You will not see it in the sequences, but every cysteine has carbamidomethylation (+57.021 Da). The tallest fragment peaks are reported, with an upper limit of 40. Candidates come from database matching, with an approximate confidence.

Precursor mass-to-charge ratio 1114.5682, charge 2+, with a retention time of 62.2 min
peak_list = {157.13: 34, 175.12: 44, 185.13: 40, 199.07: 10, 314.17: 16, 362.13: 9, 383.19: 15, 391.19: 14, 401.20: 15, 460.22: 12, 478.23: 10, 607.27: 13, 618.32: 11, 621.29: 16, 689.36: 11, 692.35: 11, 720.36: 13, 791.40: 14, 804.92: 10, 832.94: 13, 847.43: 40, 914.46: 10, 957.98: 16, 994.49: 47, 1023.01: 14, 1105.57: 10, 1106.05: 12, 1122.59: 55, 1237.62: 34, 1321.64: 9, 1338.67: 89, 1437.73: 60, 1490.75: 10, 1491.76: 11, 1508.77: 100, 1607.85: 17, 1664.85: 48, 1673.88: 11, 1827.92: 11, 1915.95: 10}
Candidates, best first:
#1 AIESYGVAVTDKFGTANLTDR (99%)
Modified residues: none
Molecular formula: C97H154N26O34
Precursor mass error: +4.4 ppm
Intensity explained: 88%
Backbone bonds with an ion: 16 of 20
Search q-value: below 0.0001
Protein's organism: Dreissena polymorpha
Precursor neutral mass: 2227.122 Da
Peak identities:
mz,ion
175.12,y1
391.19,y3
618.32,y5
689.36,y6
847.43,y8
994.49,y9
1122.59,y10
1237.62,y11
1338.67,y12
1437.73,y13
1508.77,y14
1607.85,y15
1664.85,y16
832.94,y16^2+
1827.92,y17
914.46,y17^2+
957.98,y18^2+
185.13,b2
314.17,b3
401.20,b4
621.29,b6
720.36,b7
791.40,b8
1321.64,y12-NH3
1490.75,y14-H2O
1491.76,y14-NH3
383.19,b4-H2O
157.13,a2
1105.57,prec-H2O^2+
1106.05,prec-NH3^2+

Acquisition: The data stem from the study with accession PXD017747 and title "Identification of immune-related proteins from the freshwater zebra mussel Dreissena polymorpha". Sampled organism(s): Dreissena polymorpha. Digest: trypsin. MS/MS acquired on Q Exactive HF.